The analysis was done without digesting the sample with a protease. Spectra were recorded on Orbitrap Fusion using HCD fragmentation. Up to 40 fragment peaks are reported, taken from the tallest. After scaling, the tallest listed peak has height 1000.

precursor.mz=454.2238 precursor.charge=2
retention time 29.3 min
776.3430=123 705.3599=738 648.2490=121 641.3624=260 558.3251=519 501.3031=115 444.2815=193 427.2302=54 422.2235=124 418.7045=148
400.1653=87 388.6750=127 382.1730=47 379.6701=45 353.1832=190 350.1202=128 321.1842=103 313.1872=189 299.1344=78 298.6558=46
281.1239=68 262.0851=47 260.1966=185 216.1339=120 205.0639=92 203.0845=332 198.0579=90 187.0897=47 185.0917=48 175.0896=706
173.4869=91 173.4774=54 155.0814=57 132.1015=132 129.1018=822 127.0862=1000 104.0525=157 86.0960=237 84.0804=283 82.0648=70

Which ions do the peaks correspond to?
132.1015: y1 +L
260.1966: y2 +K
444.2815: y4 +PS
501.3031: y5 +G
558.3251: y6 +G
705.3599: y7 +M[+15.9949]
353.1832: y7^2+
418.7045: y8^2+ +M
203.0845: b2 +AM
350.1202: b3 +M[+15.9949]
648.2490: b7
776.3430: b8 +K
388.6750: b8^2+
641.3624: y7-CH4SO
321.1842: y7-CH4SO^2+
400.1653: b5-CH4SO
379.6701: b8-H2O^2+
175.0896: a2
422.2235: precursor-CH4SO^2+
127.0862: int. GP-CO
155.0814: int. GP
185.0917: int. PS
205.0639: int. M[+15.9949]G
216.1339: int. SK
262.0851: int. M[+15.9949]GG
299.1344: int. GGPS
313.1872: int. PSK
84.0804: imm. K-NH3
86.0960: imm. L/I
104.0525: imm. M

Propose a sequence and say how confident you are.
AMM[+15.9949]GGPSKL
Match confidence: 0.99

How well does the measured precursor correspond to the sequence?
Theoretical m/z = 454.2224, thus error = +3.0 ppm.

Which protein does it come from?
Proteasome activator complex subunit 4 (PSME4, Q14997), residues 317 to 325.